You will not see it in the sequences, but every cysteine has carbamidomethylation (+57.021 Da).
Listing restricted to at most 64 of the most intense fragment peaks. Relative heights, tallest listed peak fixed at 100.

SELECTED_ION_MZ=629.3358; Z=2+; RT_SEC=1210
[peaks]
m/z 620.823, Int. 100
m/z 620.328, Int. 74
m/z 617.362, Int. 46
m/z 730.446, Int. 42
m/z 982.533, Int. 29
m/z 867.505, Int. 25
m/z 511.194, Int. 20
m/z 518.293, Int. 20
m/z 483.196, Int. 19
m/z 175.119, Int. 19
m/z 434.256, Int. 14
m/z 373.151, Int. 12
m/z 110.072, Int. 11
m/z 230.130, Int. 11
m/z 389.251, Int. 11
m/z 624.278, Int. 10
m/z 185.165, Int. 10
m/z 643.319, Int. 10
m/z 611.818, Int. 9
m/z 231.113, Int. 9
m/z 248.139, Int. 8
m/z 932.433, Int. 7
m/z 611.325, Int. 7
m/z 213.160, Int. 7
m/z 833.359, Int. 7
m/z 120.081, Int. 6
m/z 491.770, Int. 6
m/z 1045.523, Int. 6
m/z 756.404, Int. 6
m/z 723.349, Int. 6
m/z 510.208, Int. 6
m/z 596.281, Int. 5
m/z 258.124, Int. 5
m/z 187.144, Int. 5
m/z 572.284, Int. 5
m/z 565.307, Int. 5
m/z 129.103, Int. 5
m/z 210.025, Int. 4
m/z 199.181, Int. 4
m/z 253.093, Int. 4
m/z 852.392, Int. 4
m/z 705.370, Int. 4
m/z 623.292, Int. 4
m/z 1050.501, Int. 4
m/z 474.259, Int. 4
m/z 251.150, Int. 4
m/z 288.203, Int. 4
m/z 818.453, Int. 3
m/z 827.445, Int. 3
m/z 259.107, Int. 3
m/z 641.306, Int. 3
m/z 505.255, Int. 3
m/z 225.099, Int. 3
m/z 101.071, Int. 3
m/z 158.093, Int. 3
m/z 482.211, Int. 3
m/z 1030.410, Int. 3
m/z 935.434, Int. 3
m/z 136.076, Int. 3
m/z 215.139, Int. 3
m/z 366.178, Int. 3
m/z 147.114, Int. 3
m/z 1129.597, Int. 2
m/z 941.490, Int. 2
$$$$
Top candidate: QFDHLVETLR (0.99)
Modifications: none | Chemical formula: C56H88N16O17 | Bonds covered: 9 of 9 | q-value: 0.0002 | Order not shown by the fragments: none
Peaks accounted for:
precursor-NH3(2+) 620.823
precursor-H2O(2+) 620.328
y5 617.362
y6 730.446
y8 982.533
y7 867.505
b4-NH3 511.194
y4 518.293
y1 175.119
y7(2+) 434.256
b3-H2O 373.151
imm. H 110.072
y3 389.251
b5-NH3 624.278
internal LV-CO 185.165
a2 248.139
internal LV 213.160
imm. F 120.081
y8(2+) 491.770
b6-NH3 723.349
b4-H2O 510.208
b2-H2O 258.124
internal TL-CO 187.144
y9(2+) 565.307
internal DH 253.093
b7-NH3 852.392
b5-H2O 623.292
internal HL 251.150
y2 288.203
b2-NH3 259.107
b5 641.306
internal DH-CO 225.099
a1 101.071
y1-NH3 158.093
internal TL 215.139
internal DHL 366.178
y9 1129.597

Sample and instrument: The specimen is from Vibrio cholerae O1 biovar El Tor str. N16961. Conditions of this sample: strain: N16961; material: membrane fraction; fraction: gel band 10. Enzyme: trypsin. Acquisition instrument: Orbitrap Fusion Lumos.